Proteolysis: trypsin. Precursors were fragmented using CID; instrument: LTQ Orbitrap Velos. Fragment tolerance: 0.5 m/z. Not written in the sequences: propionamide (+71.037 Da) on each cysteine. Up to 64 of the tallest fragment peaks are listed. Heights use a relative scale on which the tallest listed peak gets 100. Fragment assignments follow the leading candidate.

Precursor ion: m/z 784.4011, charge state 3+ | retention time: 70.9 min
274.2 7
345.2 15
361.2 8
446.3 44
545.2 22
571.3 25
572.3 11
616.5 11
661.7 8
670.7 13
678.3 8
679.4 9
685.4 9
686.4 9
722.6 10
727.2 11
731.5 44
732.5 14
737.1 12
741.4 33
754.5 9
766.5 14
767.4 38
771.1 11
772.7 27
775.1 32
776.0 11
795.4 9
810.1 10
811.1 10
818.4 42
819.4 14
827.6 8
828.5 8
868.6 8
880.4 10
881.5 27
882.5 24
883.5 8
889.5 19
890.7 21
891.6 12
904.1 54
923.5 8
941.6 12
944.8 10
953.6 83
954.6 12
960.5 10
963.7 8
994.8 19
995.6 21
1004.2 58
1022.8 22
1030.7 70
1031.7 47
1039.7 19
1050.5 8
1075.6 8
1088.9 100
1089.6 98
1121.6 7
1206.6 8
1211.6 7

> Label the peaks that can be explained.
274.2 y2 +VR | 345.2 y3 +A | 446.3 y4 +T | 545.2 y5 +V | 616.5 y6 +A | 731.5 y7 +D | 818.4 y8 +S | 889.5 y9 +A | 960.5 y10 +A | 1075.6 y11 +D | 571.3 b6 | 741.4 b8 +GL | 941.6 b10 +SL | 767.4 b16^2 | 868.6 b18^2 +SD | 904.1 b19^2 +A | 953.6 b20^2 +V | 1004.2 b21^2 +T | 1039.7 b22^2 +A | 1088.9 b23^2 +V | 923.5 b10-H2O | 1030.7 b22-H2O^2 | 572.3 b6 iso1 | 732.5 y7 iso1 | 819.4 y8 iso1

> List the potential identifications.
AAM(ox)PALGLSLFSTDAASDAVTAVR, probability 99%

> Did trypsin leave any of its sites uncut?
No.

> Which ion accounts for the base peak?
The ion b23^2 gives the peak at m/z 1088.9; it corresponds to the first 23 residues (AAMPALGLSLFSTDAASDAVTAV), charge 2+.